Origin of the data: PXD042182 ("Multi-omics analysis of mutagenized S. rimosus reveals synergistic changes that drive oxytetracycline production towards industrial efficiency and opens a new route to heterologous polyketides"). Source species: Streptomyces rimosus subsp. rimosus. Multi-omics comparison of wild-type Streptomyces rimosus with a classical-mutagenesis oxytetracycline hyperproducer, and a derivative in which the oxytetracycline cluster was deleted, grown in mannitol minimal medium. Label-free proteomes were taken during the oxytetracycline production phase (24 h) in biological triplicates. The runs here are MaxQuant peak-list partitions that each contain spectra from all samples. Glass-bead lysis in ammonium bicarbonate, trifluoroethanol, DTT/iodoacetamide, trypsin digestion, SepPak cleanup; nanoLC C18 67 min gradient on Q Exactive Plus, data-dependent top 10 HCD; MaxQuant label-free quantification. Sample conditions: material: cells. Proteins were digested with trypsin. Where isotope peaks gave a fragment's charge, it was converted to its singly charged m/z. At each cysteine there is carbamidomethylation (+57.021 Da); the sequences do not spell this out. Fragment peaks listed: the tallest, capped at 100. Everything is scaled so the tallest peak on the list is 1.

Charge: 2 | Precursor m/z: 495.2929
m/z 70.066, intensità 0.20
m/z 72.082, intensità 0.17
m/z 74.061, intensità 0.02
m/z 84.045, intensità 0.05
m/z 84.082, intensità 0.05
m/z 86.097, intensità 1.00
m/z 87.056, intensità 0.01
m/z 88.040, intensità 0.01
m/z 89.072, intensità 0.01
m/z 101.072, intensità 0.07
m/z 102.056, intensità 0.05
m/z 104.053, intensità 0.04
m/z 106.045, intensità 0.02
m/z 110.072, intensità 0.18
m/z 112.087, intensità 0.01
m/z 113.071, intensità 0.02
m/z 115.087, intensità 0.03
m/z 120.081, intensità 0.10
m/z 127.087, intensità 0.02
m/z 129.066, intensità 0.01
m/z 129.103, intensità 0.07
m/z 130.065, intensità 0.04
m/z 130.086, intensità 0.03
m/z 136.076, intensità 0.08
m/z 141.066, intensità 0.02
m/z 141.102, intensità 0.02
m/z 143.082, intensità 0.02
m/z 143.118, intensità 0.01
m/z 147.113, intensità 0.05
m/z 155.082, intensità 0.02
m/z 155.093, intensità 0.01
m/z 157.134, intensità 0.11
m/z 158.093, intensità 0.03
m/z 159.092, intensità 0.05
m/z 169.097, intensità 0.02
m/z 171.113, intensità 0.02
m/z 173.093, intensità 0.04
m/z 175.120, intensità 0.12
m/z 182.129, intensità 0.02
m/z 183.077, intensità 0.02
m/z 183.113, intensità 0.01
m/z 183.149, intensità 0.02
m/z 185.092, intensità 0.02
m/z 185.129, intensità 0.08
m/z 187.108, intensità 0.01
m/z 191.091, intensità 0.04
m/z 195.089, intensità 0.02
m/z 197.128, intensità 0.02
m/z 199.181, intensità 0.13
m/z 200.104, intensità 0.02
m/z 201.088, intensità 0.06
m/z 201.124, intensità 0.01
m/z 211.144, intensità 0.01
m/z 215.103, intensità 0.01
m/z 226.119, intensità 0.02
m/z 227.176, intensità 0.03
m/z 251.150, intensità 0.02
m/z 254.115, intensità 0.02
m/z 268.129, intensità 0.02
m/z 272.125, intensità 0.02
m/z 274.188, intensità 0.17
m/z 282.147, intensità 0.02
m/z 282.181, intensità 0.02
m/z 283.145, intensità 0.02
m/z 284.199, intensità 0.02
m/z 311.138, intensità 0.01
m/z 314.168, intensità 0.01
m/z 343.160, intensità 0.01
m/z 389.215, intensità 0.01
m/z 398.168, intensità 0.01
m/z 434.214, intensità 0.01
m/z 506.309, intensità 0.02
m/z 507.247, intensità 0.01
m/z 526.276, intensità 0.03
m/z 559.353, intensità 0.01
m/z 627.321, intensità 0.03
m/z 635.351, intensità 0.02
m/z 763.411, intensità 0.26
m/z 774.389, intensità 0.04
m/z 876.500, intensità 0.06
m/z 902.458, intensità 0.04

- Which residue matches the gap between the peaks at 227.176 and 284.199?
  Measured gap 57.023 versus residue mass 57.021: a match to glycine (G).

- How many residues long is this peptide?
  Residue count: 9.

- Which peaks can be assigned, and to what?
  175.12  y1 +R
506.31  y4 +FLA
635.35  y5 +E
763.41  y7 +GA
876.50  y8 +L
227.18  b2 +IL
284.20  b3 +G
158.09  y1-NH3
199.18  a2
101.07  int GA-CO
129.07  int GA
143.12  int LG-CO
157.13  int LA-CO
171.11  int LG
173.09  int AE-CO
183.08  int AE-H2O
185.13  int LA
201.09  int AE
84.05  immonium E-H2O
86.10  immonium L/I
102.06  immonium E
112.09  immonium R-NH3
120.08  immonium F

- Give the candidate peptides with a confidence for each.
  ILGAEFLAR - firm